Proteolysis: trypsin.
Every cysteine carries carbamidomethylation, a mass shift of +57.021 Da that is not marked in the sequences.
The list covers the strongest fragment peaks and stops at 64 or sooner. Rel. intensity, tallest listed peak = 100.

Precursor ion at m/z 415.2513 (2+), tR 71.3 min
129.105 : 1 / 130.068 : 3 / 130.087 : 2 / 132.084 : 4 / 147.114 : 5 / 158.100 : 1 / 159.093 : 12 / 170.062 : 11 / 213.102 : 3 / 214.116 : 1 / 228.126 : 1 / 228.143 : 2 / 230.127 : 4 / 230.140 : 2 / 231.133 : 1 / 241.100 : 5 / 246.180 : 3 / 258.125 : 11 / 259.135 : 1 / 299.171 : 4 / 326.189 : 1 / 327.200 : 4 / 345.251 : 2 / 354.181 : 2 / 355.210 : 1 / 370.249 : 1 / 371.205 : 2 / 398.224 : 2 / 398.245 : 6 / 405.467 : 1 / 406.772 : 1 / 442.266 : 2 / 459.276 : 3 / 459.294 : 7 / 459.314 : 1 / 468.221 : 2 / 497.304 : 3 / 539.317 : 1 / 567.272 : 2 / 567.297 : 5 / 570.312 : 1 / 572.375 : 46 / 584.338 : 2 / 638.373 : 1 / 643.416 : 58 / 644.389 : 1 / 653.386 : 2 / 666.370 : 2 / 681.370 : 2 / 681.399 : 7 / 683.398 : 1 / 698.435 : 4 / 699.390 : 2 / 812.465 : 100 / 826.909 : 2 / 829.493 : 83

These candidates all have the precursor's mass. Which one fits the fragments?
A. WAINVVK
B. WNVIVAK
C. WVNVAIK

Answer: A, WAINVVK. b and y ions that find a matching peak: 9 for A, 3 for B and 4 for C.

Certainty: 99%
What each peak is: 130.087 y1-NH3, 147.114 y1, 159.093 immonium W, 230.127 a2, 246.180 y2, 258.125 b2, 299.171 internal AIN, 345.251 y3, 371.205 b3, 442.266 y4-NH3, 459.294 y4, 468.221 b4-NH3, 567.297 b5-NH3, 572.375 y5, 643.416 y6, 666.370 b6-NH3, 683.398 b6, 829.493 parent